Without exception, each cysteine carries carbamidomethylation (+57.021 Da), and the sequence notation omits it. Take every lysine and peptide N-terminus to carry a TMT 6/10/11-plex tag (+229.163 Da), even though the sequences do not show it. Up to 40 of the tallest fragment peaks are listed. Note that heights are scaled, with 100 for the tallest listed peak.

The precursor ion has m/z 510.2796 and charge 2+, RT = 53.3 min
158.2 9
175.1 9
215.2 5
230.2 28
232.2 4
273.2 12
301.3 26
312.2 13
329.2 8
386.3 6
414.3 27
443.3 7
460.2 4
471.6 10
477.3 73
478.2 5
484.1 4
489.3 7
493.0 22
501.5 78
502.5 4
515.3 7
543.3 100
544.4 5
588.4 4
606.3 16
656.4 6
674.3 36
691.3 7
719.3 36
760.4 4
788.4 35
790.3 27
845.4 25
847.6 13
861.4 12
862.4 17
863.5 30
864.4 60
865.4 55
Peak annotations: 158.2 = y1-NH3, 175.1 = y1, 215.2 = y2-NH3, 232.2 = y2, 273.2 = a1, 301.3 = b1, 329.2 = y3-NH3, 386.3 = a2, 414.3 = b2, 460.2 = y4-NH3, 477.3 = y4, 478.2 = y4 iso1, 501.5 = prec-H2O++, 515.3 = a3, 543.3 = b3, 544.4 = b3 iso1, 606.3 = y5, 656.4 = b4-H2O, 674.3 = b4, 719.3 = y6, 760.4 = a5, 788.4 = b5, 845.4 = b6
Putative IDs:
* ALEMNGR - 0.99
Calculated mass: 1018.5433 Da | Matched intensity: 63% | Backbone bonds with an ion: 6 of 6 | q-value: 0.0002 | From protein: Ribosome production factor 1 (PAPYR_6219, A0ABQ8UI52) | Protein positions: 424-430 | Protein's organism: Paratrimastix pyriformis | Observed mass: 1018.545 Da

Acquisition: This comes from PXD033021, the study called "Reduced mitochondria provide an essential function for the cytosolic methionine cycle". The material is from Paratrimastix pyriformis. Digestion of the proteins employed trypsin. Instrument: Orbitrap Fusion, CID. Fragments were measured at unit resolution, so match them within 0.5 m/z.